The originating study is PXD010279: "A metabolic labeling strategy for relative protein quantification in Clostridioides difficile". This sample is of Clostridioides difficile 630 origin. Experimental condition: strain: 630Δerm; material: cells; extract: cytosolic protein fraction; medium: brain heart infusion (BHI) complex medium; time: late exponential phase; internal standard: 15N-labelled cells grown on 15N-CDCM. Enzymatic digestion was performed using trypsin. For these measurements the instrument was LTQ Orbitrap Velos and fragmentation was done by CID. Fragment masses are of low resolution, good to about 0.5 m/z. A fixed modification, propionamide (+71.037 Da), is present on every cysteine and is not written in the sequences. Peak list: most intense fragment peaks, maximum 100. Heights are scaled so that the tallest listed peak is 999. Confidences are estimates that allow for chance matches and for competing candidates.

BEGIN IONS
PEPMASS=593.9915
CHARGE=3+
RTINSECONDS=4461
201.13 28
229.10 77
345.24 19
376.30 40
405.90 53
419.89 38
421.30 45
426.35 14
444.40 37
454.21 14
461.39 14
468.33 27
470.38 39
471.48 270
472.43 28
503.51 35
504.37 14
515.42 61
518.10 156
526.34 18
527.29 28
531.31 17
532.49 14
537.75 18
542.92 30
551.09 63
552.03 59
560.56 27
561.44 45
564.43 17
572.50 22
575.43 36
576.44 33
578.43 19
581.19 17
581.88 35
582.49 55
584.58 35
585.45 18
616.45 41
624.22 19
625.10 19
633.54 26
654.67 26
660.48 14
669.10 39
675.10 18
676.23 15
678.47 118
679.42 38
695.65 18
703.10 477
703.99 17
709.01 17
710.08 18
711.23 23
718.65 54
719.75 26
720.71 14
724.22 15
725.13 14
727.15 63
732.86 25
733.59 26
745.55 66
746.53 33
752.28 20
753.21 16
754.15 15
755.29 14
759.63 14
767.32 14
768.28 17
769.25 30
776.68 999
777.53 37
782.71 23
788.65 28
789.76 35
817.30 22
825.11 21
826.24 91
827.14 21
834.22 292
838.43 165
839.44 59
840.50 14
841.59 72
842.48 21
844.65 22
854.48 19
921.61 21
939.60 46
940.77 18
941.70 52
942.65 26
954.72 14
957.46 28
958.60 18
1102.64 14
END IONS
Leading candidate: IDFPKPQIYYAVTPK
Estimated probability: 99%
Mods: none
Precursor mass error: -4.5 ppm
Explained intensity: 51%
Cleavages seen: 8 of 14
From protein: Elongation factor G (EF-G) (fusA1, Q18CA6)
Precursor neutral mass: 1778.953 Da
Residues whose order the peaks leave open: P4-I8, T13-K15
Annotated peaks: y13²⁺ 776.68, y12²⁺ 703.10, y14²⁺ 834.22, y13³⁺ 518.10, y6 678.47, b2 229.10, y7 841.59, y5 515.42, b12²⁺ 718.65, b8 939.60, y7²⁺ 421.30, b3 376.30, b8²⁺ 470.38, b11²⁺ 669.10, y6 isotope 679.42, y4 444.40, b10²⁺ 633.54, b8-H2O 921.61, y7 isotope 842.48, b8 isotope 940.77